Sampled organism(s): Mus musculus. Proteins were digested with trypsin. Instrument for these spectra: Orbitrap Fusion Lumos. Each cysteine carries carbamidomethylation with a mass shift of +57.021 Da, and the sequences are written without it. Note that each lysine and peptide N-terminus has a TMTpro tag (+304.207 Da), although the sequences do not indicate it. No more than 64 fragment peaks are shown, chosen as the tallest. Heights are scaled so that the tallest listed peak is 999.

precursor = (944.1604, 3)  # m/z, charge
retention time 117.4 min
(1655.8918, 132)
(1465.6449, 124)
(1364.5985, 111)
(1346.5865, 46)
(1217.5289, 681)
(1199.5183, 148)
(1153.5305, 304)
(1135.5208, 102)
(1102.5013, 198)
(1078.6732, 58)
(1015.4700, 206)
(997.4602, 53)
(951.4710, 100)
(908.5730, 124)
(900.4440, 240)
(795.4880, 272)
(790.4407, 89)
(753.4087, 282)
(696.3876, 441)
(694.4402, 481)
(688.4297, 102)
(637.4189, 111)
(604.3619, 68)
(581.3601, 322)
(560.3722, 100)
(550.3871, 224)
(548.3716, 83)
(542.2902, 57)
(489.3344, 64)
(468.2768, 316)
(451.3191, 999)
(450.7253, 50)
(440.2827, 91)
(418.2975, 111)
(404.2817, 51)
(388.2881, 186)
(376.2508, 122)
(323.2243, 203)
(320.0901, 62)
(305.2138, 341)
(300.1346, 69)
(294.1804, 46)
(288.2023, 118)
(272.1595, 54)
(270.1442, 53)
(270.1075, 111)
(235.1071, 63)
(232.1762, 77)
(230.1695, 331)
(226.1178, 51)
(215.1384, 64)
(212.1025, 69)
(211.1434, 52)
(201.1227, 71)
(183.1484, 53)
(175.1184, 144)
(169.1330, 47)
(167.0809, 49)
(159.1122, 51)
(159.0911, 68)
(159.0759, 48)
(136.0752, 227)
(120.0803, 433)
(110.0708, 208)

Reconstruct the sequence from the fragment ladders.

Taking the precursor at m/z 944.1604 with its charge of 3+, we get a neutral mass of 2829.459 Da.

We read the y series from the C-terminus, starting from water plus a proton (19.018):
y1 451.3191: +432.3013 = K(+304.21)
y2 550.3871: +99.0680 = V
y3 637.4189: +87.0318 = S
y4 694.4402: +57.0213 = G
y5 795.4880: +101.0478 = T
y6 908.5730: +113.0850 = L/I
y8 1078.6732: +170.1002 = perhaps A + V, or G + L/I (order unknown)
From the last y ion up to MH+: 1751.79 = a stretch that the mass alone does not identify

b ladder (N-terminus first), start = proton (1.007):
b1 468.2768: +467.2695 = Y with the terminal +304.21
b2 581.3601: +113.0833 = L/I
b3 696.3876: +115.0275 = D
b4 753.4087: +57.0211 = G
b5 900.4440: +147.0353 = M(+15.99)
b6 1015.4700: +115.0260 = D
b7 1102.5013: +87.0313 = S
b8 1217.5289: +115.0276 = D
b9 1364.5985: +147.0696 = F
b10 1465.6449: +101.0464 = T

Across the two ladders, b 1465.6449 to the complement of y 1078.6732: 287.16 = perhaps M + R (order unknown)

Putting the steps together: YLDGM(+15.99)DSDFT<287.16><170.1002>LTGSVK. This is not a full sequence. Mass does not tell L from I, so L stands for either.

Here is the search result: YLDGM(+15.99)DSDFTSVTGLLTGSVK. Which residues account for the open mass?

287.16 Da is SVT, whose residues add up to 287.148.
170.1002 Da is GL, whose residues add up to 170.106.
The whole peptide comes to 2829.460 Da, against 2829.459 measured.

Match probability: 99%
Annotated peaks:
451.3191 y1
550.3871 y2
637.4189 y3
694.4402 y4
795.4880 y5
908.5730 y6
1078.6732 y8
468.2768 b1
581.3601 b2
696.3876 b3
753.4087 b4
900.4440 b5
1015.4700 b6
1102.5013 b7
1217.5289 b8
1364.5985 b9
1465.6449 b10
951.4710 b6-CH4SO
997.4602 b6-H2O
1153.5305 b8-CH4SO
1199.5183 b8-H2O
1346.5865 b9-H2O
440.2827 a1
159.0759 int. TG
201.1227 int. VT
215.1384 int. LT
272.1595 int. TGL
320.0901 int. DGM(+15.99)
120.0803 imm. F
136.0752 imm. Y
305.2138 intact tag